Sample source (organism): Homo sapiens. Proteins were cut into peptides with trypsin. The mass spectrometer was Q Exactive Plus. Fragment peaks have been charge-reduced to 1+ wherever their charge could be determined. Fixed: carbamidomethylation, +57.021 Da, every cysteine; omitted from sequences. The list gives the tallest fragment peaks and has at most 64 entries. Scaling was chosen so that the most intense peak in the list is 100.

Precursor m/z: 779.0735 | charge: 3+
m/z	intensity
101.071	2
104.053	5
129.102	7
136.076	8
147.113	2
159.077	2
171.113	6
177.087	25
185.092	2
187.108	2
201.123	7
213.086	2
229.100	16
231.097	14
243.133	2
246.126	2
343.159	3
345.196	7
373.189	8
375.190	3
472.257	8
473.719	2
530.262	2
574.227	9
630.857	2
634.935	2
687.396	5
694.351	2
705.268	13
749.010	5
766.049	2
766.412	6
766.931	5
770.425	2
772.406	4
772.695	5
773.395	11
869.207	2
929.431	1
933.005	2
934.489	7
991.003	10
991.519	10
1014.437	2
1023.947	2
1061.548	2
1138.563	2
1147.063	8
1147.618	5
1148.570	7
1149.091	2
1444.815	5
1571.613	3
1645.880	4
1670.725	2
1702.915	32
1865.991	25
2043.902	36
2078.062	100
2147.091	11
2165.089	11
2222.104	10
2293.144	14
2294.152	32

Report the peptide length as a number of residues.
It contains 22 residues.

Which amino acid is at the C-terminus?
R (arginine).

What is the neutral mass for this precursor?
2334.199 Da, where the mass equals 3 times (m/z − 1.00728).

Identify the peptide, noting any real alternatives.
LGSPDYGNSALLSLPGYRPTTR
Reliability: 99%

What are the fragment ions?
136.076 Y immonium
159.077 SA internal
171.113 b2+
185.092 SP internal
201.123 LS internal
213.086 PD internal
630.857 y11++
687.396 y12++
773.395 precursor-NH3+++
991.003 y18++
1147.618 y10+
1444.815 y13+
1645.880 y15+
1702.915 y16+
1865.991 y17+
2078.062 y19+
2147.091 y20-H2O+
2165.089 y20+
2222.104 y21+

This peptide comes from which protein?
Nuclear mitotic apparatus protein 1 (NUMA1, Q14980), residues 1860 to 1881.